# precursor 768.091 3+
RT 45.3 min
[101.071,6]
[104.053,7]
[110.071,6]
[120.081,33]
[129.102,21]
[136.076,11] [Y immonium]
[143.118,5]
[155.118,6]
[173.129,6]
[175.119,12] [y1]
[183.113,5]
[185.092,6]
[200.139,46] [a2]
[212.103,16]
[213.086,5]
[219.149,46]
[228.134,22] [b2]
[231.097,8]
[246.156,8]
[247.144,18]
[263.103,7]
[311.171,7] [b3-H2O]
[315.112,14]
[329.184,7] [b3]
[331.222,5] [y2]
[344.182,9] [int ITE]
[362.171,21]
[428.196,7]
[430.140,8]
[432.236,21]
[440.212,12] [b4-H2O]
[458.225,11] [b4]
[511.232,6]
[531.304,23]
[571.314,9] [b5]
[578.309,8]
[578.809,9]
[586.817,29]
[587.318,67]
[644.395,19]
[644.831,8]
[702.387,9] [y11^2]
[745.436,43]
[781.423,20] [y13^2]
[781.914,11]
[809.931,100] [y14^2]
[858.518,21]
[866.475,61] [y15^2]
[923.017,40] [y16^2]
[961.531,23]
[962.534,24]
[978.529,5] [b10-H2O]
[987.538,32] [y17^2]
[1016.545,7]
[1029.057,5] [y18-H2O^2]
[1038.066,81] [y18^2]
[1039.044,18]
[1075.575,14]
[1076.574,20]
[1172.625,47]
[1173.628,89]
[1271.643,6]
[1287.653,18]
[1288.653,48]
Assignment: NITELIGGTPLLELTNYERR [highly likely]
Modified residues: none; Chemical formula: C101H168N28O33; Calculated monoisotopic mass: 2301.2329 Da; Matched intensity: 38%; Protein match: Cysteine synthase (Amuc_2014, B2UP53); Taxon: Akkermansia muciniphila; Precursor neutral mass: 2301.251 Da; Residues whose order the peaks leave open: N1-I2, G8-T9, P10-E18
Apparently also in the isolation window: VFDPNCLTIVWAR (2+, m/z 767.40): y2 246.156, b2 247.144, b3 362.171, y3 432.236, y4 531.304, y6 745.436, y7 858.518, y8 961.531, y9 1075.575, y10 1172.625, y11 1287.653

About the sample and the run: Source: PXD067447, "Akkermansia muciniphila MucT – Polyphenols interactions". Sample origin: Akkermansia muciniphila ATCC BAA-835. Sample conditions: strain: MucT (ATCC BAA-835); material: cells; medium: basal medium; treatment: vehicle control; time: 21 h. Digestion of the proteins employed trypsin. Data were collected with HCD fragmentation on Orbitrap Exploris 480.